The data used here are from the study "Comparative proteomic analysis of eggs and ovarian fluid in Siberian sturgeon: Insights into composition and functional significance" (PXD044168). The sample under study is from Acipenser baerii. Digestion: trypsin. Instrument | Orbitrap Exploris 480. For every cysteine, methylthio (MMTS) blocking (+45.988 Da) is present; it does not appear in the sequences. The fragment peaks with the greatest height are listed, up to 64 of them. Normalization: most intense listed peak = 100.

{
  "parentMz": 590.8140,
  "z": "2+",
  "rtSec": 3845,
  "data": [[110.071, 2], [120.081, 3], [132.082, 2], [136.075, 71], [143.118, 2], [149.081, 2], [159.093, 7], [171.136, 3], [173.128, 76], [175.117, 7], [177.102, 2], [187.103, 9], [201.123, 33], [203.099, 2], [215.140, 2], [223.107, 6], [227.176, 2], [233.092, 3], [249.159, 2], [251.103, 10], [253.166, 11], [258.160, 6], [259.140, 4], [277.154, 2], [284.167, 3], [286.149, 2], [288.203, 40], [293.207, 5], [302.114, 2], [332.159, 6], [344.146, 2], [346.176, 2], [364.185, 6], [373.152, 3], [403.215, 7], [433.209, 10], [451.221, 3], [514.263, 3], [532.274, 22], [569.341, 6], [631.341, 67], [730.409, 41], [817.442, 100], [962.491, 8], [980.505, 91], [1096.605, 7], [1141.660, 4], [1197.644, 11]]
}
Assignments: imm Y at 136.075 | a2 at 173.128 | y1 at 175.117 | b2 at 201.123 | YS-28 internal at 223.107 | YS-18 internal at 233.092 | LY-28 internal at 249.159 | YS internal at 251.103 | LY internal at 277.154 | y2 at 288.203 | VED internal at 344.146 | b3-18 at 346.176 | b3 at 364.185 | b4-18 at 433.209 | b4 at 451.221 | y4-18 at 514.263 | y4 at 532.274 | y5 at 631.341 | y6 at 730.409 | y7 at 817.442 | y8-18 at 962.491 | y8 at 980.505
First choice: SLYSVVEDLR, 0.99
Mods: none; Precursor error: -0.1 ppm; Share of listed intensity explained: 84%; Bonds covered: 7 of 9; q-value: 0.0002; Observed mass: 1179.613 Da; Residues whose order the peaks leave open: S1-L2, E7-D8